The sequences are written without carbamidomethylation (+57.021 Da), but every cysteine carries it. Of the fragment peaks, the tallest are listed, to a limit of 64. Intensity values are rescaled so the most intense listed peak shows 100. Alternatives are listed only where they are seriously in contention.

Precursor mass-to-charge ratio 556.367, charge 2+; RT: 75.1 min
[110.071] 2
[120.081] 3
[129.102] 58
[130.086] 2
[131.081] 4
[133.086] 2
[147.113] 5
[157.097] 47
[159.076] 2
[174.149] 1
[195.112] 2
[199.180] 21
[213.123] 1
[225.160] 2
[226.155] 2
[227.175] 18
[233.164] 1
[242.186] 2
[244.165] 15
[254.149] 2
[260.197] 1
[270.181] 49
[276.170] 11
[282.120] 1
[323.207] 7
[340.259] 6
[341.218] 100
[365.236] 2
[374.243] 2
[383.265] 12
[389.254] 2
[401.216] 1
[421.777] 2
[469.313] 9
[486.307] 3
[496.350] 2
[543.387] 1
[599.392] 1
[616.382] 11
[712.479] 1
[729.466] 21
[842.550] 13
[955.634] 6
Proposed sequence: [+43.0058]-ILLLFKPPK
Confidence: confident, 99%
Other candidates: none in contention
PTMs: carbamylation on the N-terminus | Theoretical neutral mass: 1110.7165 Da | Share of listed intensity explained: 94% | Taxon: Homo sapiens
Fragment ions:
ion	m/z
imm. F	120.081
a1	129.102
y1-17	130.086
y1	147.113
b1	157.097
int PP	195.112
int LL-28	199.180
y2-18	226.155
int LL	227.175
a2	242.186
y2	244.165
b2	270.181
int FK	276.170
y3-18	323.207
int LLL	340.259
y3	341.218
y6^2	365.236
int LLF	374.243
b3	383.265
int LFK	389.254
y7^2	421.777
y4	469.313
int LFKP	486.307
b4	496.350
y5	616.382
y6	729.466
y7	842.550
y8	955.634

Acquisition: Sample: Homo sapiens. Sample details: clinical group: histologically normal; time: adult; material: lung; extract: basic reversed-phase peptide fractionation; method: basic reversed-phase fractionation, LTQ Orbitrap Velos; fraction: 02. The sample was digested using trypsin. The data were collected using HCD fragmentation.